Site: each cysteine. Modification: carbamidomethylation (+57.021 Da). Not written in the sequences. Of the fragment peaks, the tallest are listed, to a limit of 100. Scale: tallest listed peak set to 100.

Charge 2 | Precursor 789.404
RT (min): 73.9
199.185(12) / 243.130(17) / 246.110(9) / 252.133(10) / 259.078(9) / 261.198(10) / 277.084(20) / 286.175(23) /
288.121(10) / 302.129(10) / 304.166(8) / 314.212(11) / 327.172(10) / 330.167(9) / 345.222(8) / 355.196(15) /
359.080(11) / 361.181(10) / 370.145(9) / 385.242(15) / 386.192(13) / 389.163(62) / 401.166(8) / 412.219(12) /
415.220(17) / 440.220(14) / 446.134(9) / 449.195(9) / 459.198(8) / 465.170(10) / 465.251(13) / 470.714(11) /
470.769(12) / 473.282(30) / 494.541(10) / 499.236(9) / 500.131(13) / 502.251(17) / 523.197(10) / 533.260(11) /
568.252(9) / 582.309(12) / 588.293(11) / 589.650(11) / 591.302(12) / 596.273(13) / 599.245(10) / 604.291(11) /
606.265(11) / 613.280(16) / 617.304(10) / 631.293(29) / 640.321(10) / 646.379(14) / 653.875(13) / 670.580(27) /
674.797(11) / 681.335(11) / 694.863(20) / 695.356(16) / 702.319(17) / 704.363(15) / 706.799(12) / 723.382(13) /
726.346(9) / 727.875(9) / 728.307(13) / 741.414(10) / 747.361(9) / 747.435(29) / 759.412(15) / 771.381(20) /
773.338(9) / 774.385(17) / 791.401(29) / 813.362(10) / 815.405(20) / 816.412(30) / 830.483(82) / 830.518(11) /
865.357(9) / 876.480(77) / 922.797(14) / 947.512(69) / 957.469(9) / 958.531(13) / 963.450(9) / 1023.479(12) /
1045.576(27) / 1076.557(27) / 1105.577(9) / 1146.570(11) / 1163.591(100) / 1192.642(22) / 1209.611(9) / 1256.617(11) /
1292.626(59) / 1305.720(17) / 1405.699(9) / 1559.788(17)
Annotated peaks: y6+ = 747.44; y7+ = 876.48; y8+ = 947.51; y9+ = 1076.56; y10+ = 1163.59; y10++ = 582.31; y11+ = 1292.63; y12+ = 1405.70; b3+ = 286.18; b4+ = 415.22; b5+ = 502.25; b6+ = 631.29; b7+ = 702.32; y8-H2O++ = 465.25; y10-NH3+ = 1146.57; y12-NH3++ = 694.86; b6-H2O+ = 613.28; b8-H2O+ = 813.36; internal LES = 330.17
Plausible peptides:
1. TALESEAETWSLLK (confidence 99%)
Modified residues: none
Formula: C70H112N16O25
Theoretical neutral mass: 1576.7985 Da
Intensity explained: 33%
Residues whose order the peaks leave open: T1-A2, T9-K14

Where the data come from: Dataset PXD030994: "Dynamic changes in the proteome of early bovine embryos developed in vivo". The biological material was derived from Bos taurus. Protease used: trypsin. Note that the instrument was timsTOF Pro.